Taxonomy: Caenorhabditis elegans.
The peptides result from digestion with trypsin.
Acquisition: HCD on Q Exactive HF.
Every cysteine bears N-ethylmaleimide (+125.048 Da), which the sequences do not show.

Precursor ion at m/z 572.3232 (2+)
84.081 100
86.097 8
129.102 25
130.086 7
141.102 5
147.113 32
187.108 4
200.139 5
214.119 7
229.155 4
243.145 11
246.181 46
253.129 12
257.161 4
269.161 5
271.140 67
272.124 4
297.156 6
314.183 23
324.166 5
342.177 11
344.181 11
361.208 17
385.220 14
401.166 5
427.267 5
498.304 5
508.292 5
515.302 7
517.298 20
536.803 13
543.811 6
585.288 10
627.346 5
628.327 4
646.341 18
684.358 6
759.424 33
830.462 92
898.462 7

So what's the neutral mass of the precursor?
Take the m/z, subtract 1.00728, multiply what remains by 2, and you get 1142.632 Da.

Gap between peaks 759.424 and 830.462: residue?
They sit 71.038 apart, and that matches alanine (A) (residue mass 71.037).

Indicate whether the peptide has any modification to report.
Yes. Present: a diglycine remnant of ubiquitin on K2.

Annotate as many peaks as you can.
[(84.081, "imm. K-17"), (86.097, "imm. L/I"), (129.102, "y1-18"), (130.086, "y1-17"), (147.113, "y1"), (229.155, "y2-17"), (246.181, "y2"), (272.124, "int. GVD"), (297.156, "b2-17"), (314.183, "b2"), (344.181, "y3-17"), (361.208, "y3"), (385.220, "b3"), (401.166, "int. EGVD"), (427.267, "int. K[GG]AL"), (498.304, "b4"), (517.298, "y5"), (536.803, "y9^2+"), (627.346, "b5"), (628.327, "y6-18"), (646.341, "y6"), (759.424, "y7"), (830.462, "y8"), (898.462, "b8")]

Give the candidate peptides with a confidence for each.
AK[GG]ALEGVDVK [very high]